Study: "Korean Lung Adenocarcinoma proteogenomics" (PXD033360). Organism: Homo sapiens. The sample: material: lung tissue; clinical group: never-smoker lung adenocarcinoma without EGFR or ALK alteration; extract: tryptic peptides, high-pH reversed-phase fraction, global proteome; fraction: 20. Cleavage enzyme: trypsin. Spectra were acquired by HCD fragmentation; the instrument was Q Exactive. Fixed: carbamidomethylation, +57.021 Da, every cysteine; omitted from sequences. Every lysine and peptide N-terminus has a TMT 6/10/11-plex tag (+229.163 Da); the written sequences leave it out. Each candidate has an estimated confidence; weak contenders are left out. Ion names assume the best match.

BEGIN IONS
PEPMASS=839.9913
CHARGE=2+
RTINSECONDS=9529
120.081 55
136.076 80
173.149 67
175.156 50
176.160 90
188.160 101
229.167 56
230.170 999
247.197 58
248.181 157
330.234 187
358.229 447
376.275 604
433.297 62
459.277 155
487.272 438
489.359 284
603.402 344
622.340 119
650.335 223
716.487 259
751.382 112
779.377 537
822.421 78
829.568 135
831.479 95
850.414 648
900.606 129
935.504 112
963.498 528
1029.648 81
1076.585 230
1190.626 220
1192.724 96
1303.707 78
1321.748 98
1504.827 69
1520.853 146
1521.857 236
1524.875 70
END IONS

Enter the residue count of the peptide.
It contains 10 residues.

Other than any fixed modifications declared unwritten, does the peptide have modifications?
No, none to report.

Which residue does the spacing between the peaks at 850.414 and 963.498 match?
The distance between the peaks is 113.084, which fits the residue mass of leucine or isoleucine (L/I), 113.084.

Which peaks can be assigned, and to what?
{"y1 +K": 376.275, "y2 +I": 489.359, "y3 +N": 603.402, "y4 +L": 716.487, "y5 +L": 829.568, "y6 +A": 900.606, "y7 +E": 1029.648, "y9 +EY": 1321.748, "b1 +Q": 358.229, "b2 +E": 487.272, "b3 +Y": 650.335, "b4 +E": 779.377, "b5 +A": 850.414, "b6 +L": 963.498, "b7 +L": 1076.585, "b8 +N": 1190.626, "b9 +I": 1303.707, "a1": 330.234, "a2": 459.277, "a3": 622.340, "a4": 751.382, "a5": 822.421, "a6": 935.504, "precursor-NH3 2+": 831.479, "imm Y": 136.076, "intact tag": 230.170}

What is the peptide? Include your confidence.
QEYEALLNIK (very strong, 99%)

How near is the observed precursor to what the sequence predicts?
The calculated m/z equals 839.9926; accordingly, the error equals -1.6 ppm.